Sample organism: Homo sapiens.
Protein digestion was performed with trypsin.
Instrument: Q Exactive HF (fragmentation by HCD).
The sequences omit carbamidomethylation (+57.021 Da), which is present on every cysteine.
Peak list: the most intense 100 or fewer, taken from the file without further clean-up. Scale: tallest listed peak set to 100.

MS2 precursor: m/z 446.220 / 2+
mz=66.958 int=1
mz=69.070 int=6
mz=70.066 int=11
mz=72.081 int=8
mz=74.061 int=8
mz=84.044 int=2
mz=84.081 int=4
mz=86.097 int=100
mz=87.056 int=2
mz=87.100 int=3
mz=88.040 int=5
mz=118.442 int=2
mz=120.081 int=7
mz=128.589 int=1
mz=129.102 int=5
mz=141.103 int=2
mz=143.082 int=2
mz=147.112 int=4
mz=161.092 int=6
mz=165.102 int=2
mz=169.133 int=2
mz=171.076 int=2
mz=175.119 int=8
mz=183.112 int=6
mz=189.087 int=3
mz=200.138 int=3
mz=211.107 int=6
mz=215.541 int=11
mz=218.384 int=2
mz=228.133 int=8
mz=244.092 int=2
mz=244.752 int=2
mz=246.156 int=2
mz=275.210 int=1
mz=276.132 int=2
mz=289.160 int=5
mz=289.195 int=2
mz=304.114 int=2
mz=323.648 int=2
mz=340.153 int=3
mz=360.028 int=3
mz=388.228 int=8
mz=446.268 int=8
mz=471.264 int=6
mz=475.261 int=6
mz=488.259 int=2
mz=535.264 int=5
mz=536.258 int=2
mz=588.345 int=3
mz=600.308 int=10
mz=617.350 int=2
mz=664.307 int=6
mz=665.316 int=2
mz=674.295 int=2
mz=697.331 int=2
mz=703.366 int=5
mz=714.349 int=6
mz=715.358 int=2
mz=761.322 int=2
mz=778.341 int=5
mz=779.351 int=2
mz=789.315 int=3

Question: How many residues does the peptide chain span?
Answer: The peptide has 7 residues.

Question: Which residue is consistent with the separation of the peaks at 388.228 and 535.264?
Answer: They sit 147.036 apart, and that matches methionine (M) with oxidation (residue mass 147.035).

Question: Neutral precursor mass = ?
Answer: In daltons, 890.425, from (m/z − 1.00728) × 2.

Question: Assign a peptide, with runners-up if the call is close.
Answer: INEM[Oxidation]VNR (0.99)

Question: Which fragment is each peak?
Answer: y(1)+ (175.119) | y(2)+ (289.160) | y(3)+ (388.228) | y(4)+ (535.264) | y(5)+ (664.307) | y(6)+ (778.341) | b(2)+ (228.133) | y(4)-CH4SO+ (471.264) | y(5)-CH4SO+ (600.308) | y(5)-H2O++ (323.648) | y(6)-CH4SO+ (714.349) | y(6)-NH3+ (761.322) | b(2)-NH3+ (211.107) | b(3)-NH3+ (340.153) | a(2)+ (200.138) | internal NE (244.092) | imm V (72.081) | imm E-H2O (84.044) | imm L/I (86.097) | imm N (87.056) | imm L/I M+1 (87.100) | y(5)+ M+1 (665.316) | y(6)-CH4SO+ M+1 (715.358) | y(6)+ M+1 (779.351)

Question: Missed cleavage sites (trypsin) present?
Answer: Zero.

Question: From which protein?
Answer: N-acetyl-D-glucosamine kinase (NAGK, Q9UJ70), residues 49 to 55.

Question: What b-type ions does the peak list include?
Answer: b2.